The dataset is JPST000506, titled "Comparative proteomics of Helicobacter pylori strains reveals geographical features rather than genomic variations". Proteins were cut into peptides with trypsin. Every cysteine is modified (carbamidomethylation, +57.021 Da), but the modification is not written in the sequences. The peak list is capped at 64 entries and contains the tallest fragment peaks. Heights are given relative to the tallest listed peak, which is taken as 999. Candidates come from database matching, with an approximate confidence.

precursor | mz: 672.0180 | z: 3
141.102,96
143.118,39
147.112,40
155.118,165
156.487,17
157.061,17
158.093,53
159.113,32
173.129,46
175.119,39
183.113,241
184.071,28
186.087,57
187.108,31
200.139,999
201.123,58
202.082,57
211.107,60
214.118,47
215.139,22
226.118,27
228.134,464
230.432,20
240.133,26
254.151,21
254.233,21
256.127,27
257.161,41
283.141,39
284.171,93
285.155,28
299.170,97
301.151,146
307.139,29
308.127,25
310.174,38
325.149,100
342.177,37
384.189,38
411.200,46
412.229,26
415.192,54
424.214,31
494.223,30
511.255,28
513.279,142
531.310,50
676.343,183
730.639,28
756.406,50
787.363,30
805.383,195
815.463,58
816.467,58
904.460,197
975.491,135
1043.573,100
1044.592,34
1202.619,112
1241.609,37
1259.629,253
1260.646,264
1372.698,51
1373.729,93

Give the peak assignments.
147.112 (y1), 159.113 (internal-SV-CO), 184.071 (internal-NS-H2O), 187.108 (internal-SV), 200.139 (a2), 202.082 (internal-NS), 211.107 (b2-NH3), 214.118 (internal-VN), 228.134 (b2), 283.141 (internal-NSV-H2O), 284.171 (y2), 285.155 (internal-NIG), 299.170 (internal-GGLA), 301.151 (internal-NSV), 325.149 (b3-NH3), 342.177 (b3), 411.200 (b4-H2O), 412.229 (y3), 415.192 (internal-NSVN), 511.255 (b5-NH3), 513.279 (y4), 676.343 (y5), 787.363 (y6-H2O), 805.383 (y6), 904.460 (y7), 975.491 (y8), 1202.619 (y11), 1259.629 (y12)

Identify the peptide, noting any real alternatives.
NLNSVNIGGGLAVEYTQHK
Reliability: almost certain, 99%

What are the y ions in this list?
y1, y2, y3, y4, y5, y6, y7, y8, y11 and y12.

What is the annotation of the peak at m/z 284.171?
m/z 284.171 is y2: the last 2 residues (HK), charge 1+.

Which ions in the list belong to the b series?
b2 and b3.